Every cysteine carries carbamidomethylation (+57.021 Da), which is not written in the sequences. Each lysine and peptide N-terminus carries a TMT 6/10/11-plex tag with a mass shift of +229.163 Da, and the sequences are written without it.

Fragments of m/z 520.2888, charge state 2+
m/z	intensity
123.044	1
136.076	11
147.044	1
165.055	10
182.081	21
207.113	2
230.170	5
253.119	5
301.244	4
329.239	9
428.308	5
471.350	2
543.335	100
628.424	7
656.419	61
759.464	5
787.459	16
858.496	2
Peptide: VVDLMAY (confident, 99%)
PTMs: only the fixed ones; Mass error: +0.8 ppm; Matched intensity: 94%; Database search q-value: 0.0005; Specificity: one end was not made by the enzyme; Order not shown by the fragments: none
Labelled peaks: [(543.34, "b3"), (656.42, "b4"), (182.08, "y1"), (787.46, "b5"), (136.08, "Imm-Y"), (329.24, "b1"), (628.42, "a4"), (428.31, "b2"), (253.12, "y2"), (230.17, "intact tag"), (759.46, "a5"), (301.24, "a1"), (858.50, "b6")]

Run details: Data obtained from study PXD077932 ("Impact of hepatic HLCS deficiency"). The origin of the sample is Mus musculus. For digestion, trypsin was used. Acquisition: HCD on Orbitrap Fusion Lumos.